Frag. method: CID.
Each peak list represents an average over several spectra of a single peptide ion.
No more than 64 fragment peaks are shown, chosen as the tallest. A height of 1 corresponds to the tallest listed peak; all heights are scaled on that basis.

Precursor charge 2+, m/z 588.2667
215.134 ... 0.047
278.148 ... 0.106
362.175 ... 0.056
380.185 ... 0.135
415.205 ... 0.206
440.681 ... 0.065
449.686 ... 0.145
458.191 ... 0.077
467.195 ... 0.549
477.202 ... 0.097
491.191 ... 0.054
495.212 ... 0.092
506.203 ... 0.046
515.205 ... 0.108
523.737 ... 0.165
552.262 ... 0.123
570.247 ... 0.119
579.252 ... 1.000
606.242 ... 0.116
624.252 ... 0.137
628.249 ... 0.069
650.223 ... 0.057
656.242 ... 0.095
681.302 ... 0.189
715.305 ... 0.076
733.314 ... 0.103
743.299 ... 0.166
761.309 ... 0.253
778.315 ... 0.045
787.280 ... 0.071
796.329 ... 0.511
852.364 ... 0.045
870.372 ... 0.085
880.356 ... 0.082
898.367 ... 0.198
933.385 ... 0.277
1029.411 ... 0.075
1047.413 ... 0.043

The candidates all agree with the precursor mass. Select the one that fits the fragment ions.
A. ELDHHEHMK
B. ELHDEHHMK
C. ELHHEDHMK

B
Matched b and y ions by option: 12 for A, 16 for B and 12 for C.

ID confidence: 0.99
What each peak is:
| m/z | ion |
|---|---|
| 215.134 | a2 |
| 278.148 | y2 |
| 362.175 | b3-H2O |
| 380.185 | b3 |
| 415.205 | y3 |
| 440.681 | b7-H2O++ |
| 449.686 | b7++ |
| 458.191 | y7-H2O++ |
| 467.195 | y7++ |
| 477.202 | b4-H2O |
| 495.212 | b4 |
| 506.203 | b8-H2O++ |
| 515.205 | b8++ |
| 523.737 | y8++ |
| 552.262 | y4 |
| 579.252 | p-H2O++ |
| 606.242 | b5-H2O |
| 624.252 | b5 |
| 681.302 | y5 |
| 733.314 | a6 |
| 743.299 | b6-H2O |
| 761.309 | b6 |
| 778.315 | y6-H2O |
| 796.329 | y6 |
| 870.372 | a7 |
| 880.356 | b7-H2O |
| 898.367 | b7 |
| 933.385 | y7 |
| 1029.411 | b8 |